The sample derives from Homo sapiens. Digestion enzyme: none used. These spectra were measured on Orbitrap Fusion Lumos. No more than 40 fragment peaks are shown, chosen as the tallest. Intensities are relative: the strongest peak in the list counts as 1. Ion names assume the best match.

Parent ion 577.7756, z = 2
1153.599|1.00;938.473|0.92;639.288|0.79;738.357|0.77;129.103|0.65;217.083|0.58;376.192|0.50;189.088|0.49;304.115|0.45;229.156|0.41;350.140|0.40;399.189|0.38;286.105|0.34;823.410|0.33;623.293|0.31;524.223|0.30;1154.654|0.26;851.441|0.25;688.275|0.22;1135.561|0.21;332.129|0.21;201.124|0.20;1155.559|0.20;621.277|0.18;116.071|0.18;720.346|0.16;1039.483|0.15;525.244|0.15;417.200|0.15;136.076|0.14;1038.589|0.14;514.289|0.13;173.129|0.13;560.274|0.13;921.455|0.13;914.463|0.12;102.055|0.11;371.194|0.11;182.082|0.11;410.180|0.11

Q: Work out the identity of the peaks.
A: 116.071: y1, 525.244: y5, 639.288: y6, 738.357: y7, 851.441: y8, 938.473: y9, 217.083: b2, 304.115: b3, 417.200: b4, 1039.483: b10, 621.277: y6-H2O, 720.346: y7-H2O, 921.455: y9-NH3, 286.105: b3-H2O, 399.189: b4-H2O, 189.088: a2, 173.129: SL-CO internal, 201.124: SL internal, 410.180: GNHT internal, 102.055: imm E

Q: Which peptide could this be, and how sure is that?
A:
1. SESLVNGNHTP 0.99

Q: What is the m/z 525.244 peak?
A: The signal at m/z 525.244 is annotated y5: the last 5 residues (GNHTP), charge 1+.

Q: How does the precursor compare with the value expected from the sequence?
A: By calculation the m/z is 577.7755, which means an error of +0.2 ppm.